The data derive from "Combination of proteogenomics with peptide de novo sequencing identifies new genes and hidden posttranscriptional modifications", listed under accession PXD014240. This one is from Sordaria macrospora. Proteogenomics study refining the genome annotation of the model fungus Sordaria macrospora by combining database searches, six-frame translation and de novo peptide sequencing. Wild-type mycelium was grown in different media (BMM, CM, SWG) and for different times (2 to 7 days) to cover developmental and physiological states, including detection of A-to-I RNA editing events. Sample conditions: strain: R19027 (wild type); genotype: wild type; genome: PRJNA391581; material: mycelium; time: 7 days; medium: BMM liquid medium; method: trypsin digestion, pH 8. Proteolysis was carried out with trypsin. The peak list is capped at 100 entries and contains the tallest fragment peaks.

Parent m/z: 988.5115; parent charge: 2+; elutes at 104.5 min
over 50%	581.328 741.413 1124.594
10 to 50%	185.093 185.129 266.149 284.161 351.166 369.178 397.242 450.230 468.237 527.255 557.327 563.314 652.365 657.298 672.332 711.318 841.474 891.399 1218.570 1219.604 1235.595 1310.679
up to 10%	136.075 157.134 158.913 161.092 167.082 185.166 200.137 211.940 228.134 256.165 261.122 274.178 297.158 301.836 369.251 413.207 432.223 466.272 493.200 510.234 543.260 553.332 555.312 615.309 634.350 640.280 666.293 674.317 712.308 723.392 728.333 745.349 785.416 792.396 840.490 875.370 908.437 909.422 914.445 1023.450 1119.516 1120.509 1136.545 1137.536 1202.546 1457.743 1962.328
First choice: NLNNAFAYDLVPSPSVLAA - near certain, 99%
PTMs: none; Molecular formula: C90H138N22O28; Theoretical neutral mass: 1975.0051 Da; Precursor mass error: +1.7 ppm; Intensity explained: 49%; Protein: Cytochrome c oxidase subunit 6, mitochondrial (SMACR_06640, A0A8S8ZNE6); Neutral mass: 1975.008 Da; Specificity: one end was not made by the enzyme; Residues whose order the peaks leave open: N1-L2, N3-A5, P12-S13, P14-V16
Ion assignments:
m/z 741.413: y8
m/z 581.328: internal PSPSVL
m/z 557.327: y6
m/z 266.149: internal VPS-H2O
m/z 1235.595: b11
m/z 527.255: b5
m/z 1218.570: b11-NH3
m/z 397.242: internal LVPS
m/z 284.161: internal VPS
m/z 369.178: internal PSPS
m/z 657.298: b6-NH3
m/z 891.399: b8-NH3
m/z 228.134: b2
m/z 1023.450: b9
m/z 728.333: b7-NH3
m/z 745.349: b7
m/z 840.490: y9
m/z 1119.516: b10-NH3
m/z 161.092: y2
m/z 510.234: b5-NH3
m/z 1136.545: b10
m/z 908.437: b8
m/z 136.075: immonium Y
m/z 674.317: b6
m/z 256.165: y3-H2O
m/z 723.392: y8-H2O
m/z 200.137: a2
m/z 274.178: y3